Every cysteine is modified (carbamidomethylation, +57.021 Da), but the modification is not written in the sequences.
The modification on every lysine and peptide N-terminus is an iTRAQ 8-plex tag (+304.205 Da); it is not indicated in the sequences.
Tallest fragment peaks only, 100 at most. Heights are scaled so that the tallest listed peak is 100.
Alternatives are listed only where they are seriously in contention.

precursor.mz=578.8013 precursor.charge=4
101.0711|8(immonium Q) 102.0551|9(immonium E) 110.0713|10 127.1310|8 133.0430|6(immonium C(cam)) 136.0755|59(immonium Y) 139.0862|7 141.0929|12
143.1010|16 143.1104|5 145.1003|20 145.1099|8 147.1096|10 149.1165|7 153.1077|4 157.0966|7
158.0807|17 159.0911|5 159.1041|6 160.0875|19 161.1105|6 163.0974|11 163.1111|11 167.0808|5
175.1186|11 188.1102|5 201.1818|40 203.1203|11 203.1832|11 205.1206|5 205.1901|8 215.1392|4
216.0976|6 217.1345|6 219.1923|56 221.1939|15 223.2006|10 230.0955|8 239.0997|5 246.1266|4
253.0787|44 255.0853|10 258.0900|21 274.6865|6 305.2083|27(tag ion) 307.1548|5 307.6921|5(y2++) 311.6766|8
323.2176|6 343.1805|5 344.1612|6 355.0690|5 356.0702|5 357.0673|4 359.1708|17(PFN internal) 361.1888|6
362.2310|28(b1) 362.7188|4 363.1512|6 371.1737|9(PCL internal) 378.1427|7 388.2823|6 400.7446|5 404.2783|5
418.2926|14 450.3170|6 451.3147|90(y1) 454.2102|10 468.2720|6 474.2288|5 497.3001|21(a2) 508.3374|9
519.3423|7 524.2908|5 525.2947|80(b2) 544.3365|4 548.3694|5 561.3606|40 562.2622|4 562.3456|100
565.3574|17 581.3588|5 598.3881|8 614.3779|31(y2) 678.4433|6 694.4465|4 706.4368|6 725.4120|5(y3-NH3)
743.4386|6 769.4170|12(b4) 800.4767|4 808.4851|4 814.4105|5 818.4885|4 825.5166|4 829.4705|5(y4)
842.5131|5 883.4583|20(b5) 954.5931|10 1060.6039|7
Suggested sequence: GYPFNPCLTESQYK, 0.99
Modified residues: only the fixed ones
Theoretical neutral mass: 2311.1768 Da
Intensity explained: 33%
Cleavages seen: 7 of 13
Neutral mass: 2311.176 Da
Peptide ends: one end was not made by the enzyme

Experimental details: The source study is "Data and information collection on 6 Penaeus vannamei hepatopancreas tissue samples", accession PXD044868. The material is from Penaeus vannamei. Conditions of this sample: material: hepatopancreas; treatment: white spot syndrome virus infection; time: 12 h post infection. The proteins had been digested by trypsin. MS used: Q Exactive HF.